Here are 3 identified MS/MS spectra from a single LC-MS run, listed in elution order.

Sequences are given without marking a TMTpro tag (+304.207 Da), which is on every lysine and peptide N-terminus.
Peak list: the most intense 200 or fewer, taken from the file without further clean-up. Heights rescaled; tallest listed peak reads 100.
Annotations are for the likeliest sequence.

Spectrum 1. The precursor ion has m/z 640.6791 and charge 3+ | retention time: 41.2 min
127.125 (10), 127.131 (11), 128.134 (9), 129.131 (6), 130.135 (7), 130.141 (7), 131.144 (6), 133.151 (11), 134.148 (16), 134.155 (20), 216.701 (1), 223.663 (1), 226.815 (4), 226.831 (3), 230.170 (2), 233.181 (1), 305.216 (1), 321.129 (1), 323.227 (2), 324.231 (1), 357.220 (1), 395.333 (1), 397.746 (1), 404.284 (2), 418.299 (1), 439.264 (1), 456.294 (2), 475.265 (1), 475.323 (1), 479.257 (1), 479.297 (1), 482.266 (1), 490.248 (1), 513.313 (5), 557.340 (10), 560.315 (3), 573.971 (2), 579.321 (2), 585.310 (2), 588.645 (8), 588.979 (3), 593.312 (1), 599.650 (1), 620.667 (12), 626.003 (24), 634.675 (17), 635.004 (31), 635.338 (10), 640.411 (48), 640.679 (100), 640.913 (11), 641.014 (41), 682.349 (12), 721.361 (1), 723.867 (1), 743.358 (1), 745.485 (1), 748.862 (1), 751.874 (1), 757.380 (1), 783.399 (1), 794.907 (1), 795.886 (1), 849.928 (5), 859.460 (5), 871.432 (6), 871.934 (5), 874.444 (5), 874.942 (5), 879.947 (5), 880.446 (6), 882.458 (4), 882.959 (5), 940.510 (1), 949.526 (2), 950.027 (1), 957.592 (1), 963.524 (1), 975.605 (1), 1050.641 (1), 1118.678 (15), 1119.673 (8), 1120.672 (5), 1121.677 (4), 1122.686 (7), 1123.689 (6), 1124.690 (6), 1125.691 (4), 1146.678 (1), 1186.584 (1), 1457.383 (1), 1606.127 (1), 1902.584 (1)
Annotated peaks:
456.294,y4
557.340,y5
479.257,y8²⁺
751.874,y13²⁺
418.299,b1
475.323,b2
357.220,b4²⁺
963.524,b6
482.266,b6²⁺
560.315,b7²⁺
682.349,b9²⁺
439.264,y4-NH3
783.399,y7-H2O
743.358,y13-NH3²⁺
397.746,b5-H2O²⁺
723.867,b10-H2O²⁺
634.675,precursor-H2O³⁺
635.004,precursor-NH3³⁺
640.679,precursor³⁺
305.216,intact tag
127.125,reporter
127.131,reporter
128.134,reporter
129.131,reporter
130.135,reporter
130.141,reporter
131.144,reporter
133.151,reporter
134.148,reporter
134.155,reporter
635.338,precursor-NH3³⁺ M+1
641.014,precursor³⁺ M+1
Sequences that fit:
- IGHTVEREDTPAIR plus a sodium ion in place of a proton (+21.982 Da), site not determined (fairly confident)
Measured neutral mass: 1919.015 Da

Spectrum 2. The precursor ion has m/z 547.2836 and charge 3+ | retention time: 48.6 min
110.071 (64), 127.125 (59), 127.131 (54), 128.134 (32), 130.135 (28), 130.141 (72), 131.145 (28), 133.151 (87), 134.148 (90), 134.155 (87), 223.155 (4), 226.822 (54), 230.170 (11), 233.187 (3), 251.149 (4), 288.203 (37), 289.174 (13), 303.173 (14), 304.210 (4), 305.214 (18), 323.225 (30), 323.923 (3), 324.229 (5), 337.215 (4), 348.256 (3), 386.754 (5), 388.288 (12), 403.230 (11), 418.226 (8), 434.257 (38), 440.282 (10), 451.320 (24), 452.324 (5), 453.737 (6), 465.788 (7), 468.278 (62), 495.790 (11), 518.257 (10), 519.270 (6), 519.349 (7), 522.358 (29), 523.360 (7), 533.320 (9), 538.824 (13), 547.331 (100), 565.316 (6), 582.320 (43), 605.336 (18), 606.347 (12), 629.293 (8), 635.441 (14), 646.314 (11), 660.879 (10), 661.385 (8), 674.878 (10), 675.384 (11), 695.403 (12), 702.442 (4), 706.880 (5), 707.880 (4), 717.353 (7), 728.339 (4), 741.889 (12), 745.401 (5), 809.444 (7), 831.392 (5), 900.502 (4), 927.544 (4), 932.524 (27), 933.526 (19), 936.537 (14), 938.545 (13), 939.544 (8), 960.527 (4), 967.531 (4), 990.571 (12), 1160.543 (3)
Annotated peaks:
288.203,y2
403.230,y3
518.257,y4
646.314,y5
717.353,y6
831.392,y7
468.278,b1
582.320,b2
695.403,b3
809.444,b4
629.293,y5-NH3
440.282,a1
305.214,intact tag
127.125,reporter
127.131,reporter
128.134,reporter
130.135,reporter
130.141,reporter
131.145,reporter
133.151,reporter
134.148,reporter
134.155,reporter
Sequences that fit:
- YNLNNAQN[+0.9840]DLR (confident)
Precursor mass error: +0.2 ppm
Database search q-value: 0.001
Species: Bdellovibrio bacteriovorus
Measured neutral mass: 1638.829 Da
Order taken from the database: L10-R11

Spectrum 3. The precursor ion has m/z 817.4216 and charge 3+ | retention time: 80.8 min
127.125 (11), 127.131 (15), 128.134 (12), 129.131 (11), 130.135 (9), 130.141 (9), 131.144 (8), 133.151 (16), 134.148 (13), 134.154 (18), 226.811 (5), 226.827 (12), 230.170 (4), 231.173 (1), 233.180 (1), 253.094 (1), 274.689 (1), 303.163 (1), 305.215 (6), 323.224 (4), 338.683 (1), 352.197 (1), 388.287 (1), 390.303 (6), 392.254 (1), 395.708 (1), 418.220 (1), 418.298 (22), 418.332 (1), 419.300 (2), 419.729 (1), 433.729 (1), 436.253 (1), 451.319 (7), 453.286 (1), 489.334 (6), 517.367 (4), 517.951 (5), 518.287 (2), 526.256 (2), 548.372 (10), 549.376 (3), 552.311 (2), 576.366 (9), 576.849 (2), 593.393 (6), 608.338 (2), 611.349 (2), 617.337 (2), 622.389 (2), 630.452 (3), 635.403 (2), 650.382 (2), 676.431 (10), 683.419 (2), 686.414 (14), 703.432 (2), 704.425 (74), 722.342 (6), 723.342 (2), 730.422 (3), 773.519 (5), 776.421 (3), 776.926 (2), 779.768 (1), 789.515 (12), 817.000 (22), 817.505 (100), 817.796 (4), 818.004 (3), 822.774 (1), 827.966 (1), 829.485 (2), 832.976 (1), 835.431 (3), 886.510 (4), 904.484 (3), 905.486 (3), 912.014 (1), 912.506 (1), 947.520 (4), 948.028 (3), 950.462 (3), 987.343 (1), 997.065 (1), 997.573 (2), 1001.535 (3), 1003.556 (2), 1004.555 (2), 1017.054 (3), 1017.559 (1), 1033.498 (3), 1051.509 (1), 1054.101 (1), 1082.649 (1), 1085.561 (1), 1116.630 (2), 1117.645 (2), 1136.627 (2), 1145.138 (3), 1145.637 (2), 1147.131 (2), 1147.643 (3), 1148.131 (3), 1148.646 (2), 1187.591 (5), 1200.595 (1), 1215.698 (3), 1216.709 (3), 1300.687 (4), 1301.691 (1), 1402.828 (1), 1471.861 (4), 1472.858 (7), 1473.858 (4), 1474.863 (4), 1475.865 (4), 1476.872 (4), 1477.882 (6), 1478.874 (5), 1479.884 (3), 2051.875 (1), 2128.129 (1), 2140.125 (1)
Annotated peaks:
617.337,y6
730.422,y7
829.485,y8
886.510,y9
1001.535,y10
1187.591,y12
1300.687,y13
436.253,b1
722.342,b4
835.431,b5
950.462,b6
1051.509,b7
1033.498,b7-H2O
305.215,intact tag
127.125,reporter
127.131,reporter
128.134,reporter
129.131,reporter
130.135,reporter
130.141,reporter
131.144,reporter
133.151,reporter
134.148,reporter
134.154,reporter
723.342,b4 M+1
1301.691,y13 M+1
Sequences that fit:
- MDNGLDTVIGEN[+0.9840]GVLLSGGQR (fairly confident)
Precursor mass error: -0.6 ppm
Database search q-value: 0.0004
Measured neutral mass: 2449.243 Da
Order taken from the database: D2-G4, G10-E11, L16-R21

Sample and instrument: Digested with trypsin. The peptides were measured on Orbitrap Fusion Lumos.